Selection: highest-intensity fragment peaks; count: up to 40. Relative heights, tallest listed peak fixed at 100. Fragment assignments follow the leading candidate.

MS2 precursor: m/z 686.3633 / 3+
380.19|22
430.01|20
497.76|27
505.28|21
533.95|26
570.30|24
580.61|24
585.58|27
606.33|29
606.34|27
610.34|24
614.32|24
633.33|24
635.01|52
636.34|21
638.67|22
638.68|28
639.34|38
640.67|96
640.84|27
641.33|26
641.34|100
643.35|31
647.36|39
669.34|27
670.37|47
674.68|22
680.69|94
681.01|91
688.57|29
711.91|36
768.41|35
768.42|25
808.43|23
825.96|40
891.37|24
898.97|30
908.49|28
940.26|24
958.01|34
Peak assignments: 380.19: a3, 497.76: y8-NH3++, 610.34: y10-NH3++, 638.67: y16+++, 647.36: y11++, 680.69: prec-NH3+++, 768.42: y13++
Putative IDs:
* [+42.0106]-TTYNNKGPKPERGRFLH	60%

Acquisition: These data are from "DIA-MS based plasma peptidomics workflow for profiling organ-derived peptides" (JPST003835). Taxonomy: Mus musculus. Recorded for this sample: material: liver; extract: endogenous peptide extract. Keep in mind that nobody digested this sample with a protease before measuring it. Acquired on timsTOF HT.